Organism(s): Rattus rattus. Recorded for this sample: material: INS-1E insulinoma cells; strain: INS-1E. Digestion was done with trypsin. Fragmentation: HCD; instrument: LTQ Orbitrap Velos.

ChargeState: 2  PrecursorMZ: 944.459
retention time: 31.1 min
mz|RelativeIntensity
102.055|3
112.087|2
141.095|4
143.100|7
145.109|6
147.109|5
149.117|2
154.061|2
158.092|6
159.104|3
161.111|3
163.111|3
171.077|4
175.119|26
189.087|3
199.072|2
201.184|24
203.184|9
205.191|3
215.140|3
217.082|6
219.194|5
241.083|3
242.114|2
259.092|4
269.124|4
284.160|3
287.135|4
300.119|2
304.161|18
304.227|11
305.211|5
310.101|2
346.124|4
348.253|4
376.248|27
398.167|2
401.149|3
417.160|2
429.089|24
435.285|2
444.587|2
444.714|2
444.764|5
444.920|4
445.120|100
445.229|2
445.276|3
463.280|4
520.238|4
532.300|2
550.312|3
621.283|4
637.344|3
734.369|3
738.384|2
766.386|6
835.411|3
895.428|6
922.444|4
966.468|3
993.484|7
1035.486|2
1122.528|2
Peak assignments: Imm-E at 102.055, Imm-R-NH3 at 112.087, y1-NH3 at 158.092, y1 at 175.119, y2-NH3 at 287.135, y2 at 304.161, intact tag at 305.211, internal SEE at 346.124, a1 at 348.253, b1 at 376.248, internal SEEA at 417.160, a2 at 435.285, b2-H2O at 445.276, b2 at 463.280, y4 at 520.238, b3-H2O at 532.300, b3 at 550.312, y5 at 621.283, b4 at 637.344, y6 at 734.369, a5 at 738.384, b5 at 766.386, y7 at 835.411, b6 at 895.428, y8 at 922.444, b7 at 966.468, y9 at 993.484, b8-H2O at 1035.486, y10 at 1122.528
Putative IDs:
#1 [+304.2054]-ASSSEEASTLTSEER: near certain, 99%
Modified residues: an iTRAQ 8-plex tag on the N-terminus
Chemical formula: C68[13C]7H126N21[15N]O34
Protein match: Leucine zipper like post translational regulator 1 (Lztr1, A0ABZ3NNP9)
Position in protein: 338-352
Precursor neutral mass: 1886.903 Da
Residues the ladder does not order: S12-E13